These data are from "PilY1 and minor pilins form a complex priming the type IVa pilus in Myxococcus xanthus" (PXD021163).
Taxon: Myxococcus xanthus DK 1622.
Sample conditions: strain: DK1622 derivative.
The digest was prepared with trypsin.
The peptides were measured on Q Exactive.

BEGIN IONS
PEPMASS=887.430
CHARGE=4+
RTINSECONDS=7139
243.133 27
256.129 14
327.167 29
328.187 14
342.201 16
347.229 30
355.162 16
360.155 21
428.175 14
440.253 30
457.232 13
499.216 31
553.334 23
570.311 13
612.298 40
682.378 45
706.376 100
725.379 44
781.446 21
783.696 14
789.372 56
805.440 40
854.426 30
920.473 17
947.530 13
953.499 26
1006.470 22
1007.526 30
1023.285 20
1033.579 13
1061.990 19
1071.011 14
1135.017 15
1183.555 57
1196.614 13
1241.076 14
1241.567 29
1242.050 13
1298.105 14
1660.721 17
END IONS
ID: GDPSAALLEVLDPEQNNTFSDHYLDVPFDLSK
Chance of being right: 0.90
Modifications: none
Elemental formula: C158H236N38O55
Explained intensity: 78%
Measured neutral mass: 3545.691 Da
Matched peaks:
243.133	internal LE
256.129	internal PSA
327.167	internal PSAA
328.187	internal VLD
342.201	internal LEV
347.229	y3+
355.162	internal PEQ
360.155	internal PFD
428.175	b5+
440.253	internal PSAAL
457.232	internal EVLD
499.216	b6+
553.334	internal PSAALL
612.298	b7+
706.376	y6+
725.379	b8+
789.372	y20+++
805.440	y7+
854.426	b9+
920.473	y8+
953.499	b10+
1006.470	y17++
1061.990	y18-NH3++
1135.017	y19++
1183.555	y20++
1196.614	y10+
1241.076	y21++
1241.567	y21++ M+1